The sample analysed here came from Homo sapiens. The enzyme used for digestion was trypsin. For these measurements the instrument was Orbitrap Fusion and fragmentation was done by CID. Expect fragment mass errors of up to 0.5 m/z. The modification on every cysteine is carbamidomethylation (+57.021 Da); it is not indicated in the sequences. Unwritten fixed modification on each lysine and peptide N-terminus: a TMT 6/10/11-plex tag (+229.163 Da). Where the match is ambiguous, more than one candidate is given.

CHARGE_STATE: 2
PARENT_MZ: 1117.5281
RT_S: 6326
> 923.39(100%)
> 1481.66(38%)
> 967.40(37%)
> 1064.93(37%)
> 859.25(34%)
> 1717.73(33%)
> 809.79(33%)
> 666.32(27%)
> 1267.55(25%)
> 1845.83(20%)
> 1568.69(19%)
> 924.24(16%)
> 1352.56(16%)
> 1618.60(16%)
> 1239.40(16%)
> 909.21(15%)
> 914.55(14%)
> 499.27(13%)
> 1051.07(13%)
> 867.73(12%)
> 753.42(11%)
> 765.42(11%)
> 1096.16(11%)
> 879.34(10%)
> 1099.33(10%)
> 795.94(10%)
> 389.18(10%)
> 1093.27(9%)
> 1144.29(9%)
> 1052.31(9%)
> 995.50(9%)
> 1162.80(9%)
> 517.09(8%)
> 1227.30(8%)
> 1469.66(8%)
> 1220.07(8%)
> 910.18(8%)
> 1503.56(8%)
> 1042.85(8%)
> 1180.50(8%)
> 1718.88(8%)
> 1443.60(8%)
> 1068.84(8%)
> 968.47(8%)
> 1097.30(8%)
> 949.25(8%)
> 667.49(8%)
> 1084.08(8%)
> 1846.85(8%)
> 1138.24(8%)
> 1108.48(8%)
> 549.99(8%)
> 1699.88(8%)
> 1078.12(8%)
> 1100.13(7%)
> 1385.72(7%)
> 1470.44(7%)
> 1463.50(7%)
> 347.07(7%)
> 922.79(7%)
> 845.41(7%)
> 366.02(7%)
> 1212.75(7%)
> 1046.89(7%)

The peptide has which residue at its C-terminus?
S (serine).

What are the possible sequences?
ASYDVSDSGQLEHVQPWS
Confidence in the match: 99%

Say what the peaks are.
y(3) at 389.18; y(4)-H2O at 499.27; y(4) at 517.09; b(4) at 666.32; b(4) M+1 at 667.49; y(6) at 753.42; b(5) at 765.42; b(13)^2 at 809.79; b(14)^2 at 859.25; b(15)^2 at 923.39; b(7)-H2O at 949.25; b(7) at 967.40; b(7) M+1 at 968.47; y(8) at 995.50; b(17)^2 at 1064.93; precursor-H2O^2 at 1108.48; y(10) at 1180.50; b(10) at 1239.40; y(11) at 1267.55; b(11) at 1352.56; b(12)-H2O at 1463.50; y(13) at 1469.66; b(12) at 1481.66; y(14) at 1568.69; b(13) at 1618.60; b(14)-H2O at 1699.88; b(14) at 1717.73; b(14) M+1 at 1718.88; b(15) at 1845.83

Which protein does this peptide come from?
ATP-dependent 6-phosphofructokinase, platelet type (PFKP, Q01813), residues 766 to 783.

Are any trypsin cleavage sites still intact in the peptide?
None were missed.

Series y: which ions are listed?
y3, y4, y6, y8, y10, y11, y13 and y14.